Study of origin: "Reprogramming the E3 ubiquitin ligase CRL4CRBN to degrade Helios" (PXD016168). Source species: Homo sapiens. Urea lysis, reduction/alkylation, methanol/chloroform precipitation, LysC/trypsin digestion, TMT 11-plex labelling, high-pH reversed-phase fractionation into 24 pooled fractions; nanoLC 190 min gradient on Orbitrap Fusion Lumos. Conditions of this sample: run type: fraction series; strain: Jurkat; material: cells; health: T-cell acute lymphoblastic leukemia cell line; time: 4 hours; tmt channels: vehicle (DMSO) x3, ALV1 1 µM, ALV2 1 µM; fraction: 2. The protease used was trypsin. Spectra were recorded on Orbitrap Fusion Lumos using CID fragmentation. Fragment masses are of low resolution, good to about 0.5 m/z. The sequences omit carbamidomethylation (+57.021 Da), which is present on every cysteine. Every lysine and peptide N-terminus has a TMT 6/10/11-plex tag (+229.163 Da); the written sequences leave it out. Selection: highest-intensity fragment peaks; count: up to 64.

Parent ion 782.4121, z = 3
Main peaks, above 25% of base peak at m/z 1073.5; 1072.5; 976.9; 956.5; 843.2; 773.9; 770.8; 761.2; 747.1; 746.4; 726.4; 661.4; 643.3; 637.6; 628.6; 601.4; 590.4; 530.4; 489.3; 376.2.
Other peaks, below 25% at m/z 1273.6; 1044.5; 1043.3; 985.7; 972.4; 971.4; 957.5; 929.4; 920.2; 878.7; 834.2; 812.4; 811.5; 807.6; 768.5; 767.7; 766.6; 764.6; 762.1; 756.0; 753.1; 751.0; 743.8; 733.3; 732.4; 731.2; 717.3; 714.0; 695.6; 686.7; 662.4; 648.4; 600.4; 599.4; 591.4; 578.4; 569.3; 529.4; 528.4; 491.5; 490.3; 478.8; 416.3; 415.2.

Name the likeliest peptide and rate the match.
AYLAYCTPGSDGQAATLK
Match confidence: 99%

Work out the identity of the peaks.
376.2: y1+
489.3: y2+
590.4: y3+
661.4: y4+
732.4: y5+
1273.6: y11+
637.6: y11++
811.5: b5+
971.4: b6+
1072.5: b7+
743.8: b12++
807.6: b13++
843.2: b14++
929.4: b16++
985.7: b17++
648.4: b4+ or b10-H2O++
490.3: y2+ isotope
591.4: y3+ isotope
662.4: y4+ isotope
1073.5: b7+ isotope

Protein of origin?
Protein mono-ADP-ribosyltransferase PARP12 (PARP12, Q9H0J9), residues 411 to 428.

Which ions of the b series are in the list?
b5, b6, b7, b12, b13, b14, b16 and b17.